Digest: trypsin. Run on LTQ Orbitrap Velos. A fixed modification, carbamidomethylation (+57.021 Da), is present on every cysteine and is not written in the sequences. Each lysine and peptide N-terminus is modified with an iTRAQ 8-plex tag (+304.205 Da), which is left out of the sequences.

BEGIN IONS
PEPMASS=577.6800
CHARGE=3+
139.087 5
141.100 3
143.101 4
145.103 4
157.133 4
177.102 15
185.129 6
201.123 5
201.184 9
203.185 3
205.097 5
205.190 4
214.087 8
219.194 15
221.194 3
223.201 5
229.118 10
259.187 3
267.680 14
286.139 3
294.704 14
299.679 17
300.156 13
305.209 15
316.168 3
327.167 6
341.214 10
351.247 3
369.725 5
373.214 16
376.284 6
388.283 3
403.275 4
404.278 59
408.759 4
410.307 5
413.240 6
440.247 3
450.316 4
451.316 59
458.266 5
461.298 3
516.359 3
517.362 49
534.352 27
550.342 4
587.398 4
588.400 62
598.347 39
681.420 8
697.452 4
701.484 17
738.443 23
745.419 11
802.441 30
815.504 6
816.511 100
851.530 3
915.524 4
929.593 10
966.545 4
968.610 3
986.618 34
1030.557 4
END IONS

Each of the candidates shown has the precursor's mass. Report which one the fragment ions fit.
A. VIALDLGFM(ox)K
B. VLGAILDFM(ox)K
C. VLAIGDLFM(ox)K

Option A: VIALDLGFM(ox)K. Matching b and y ions: 16 for A, 8 for B and 11 for C.

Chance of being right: 99%
Identified fragments: 451.32 y1, 598.35 y2, 299.68 y2²⁺, 745.42 y3, 373.21 y3²⁺, 802.44 y4, 915.52 y5, 458.27 y5²⁺, 1030.56 y6, 404.28 b1, 517.36 b2, 588.40 b3, 701.48 b4, 816.51 b5, 929.59 b6, 986.62 b7, 534.35 y2-CH4SO, 267.68 y2-CH4SO²⁺, 681.42 y3-CH4SO, 341.21 y3-CH4SO²⁺, 738.44 y4-CH4SO, 851.53 y5-CH4SO, 968.61 b7-H2O, 376.28 a1, 157.13 internal-IA-CO, 177.10 internal-GF-CO, 185.13 internal-IA, 201.12 internal-LD-CO, 205.10 internal-GF, 229.12 internal-LD, 286.14 internal-DLG, 300.16 internal-ALD, 413.24 internal-IALD, 305.21 tag ion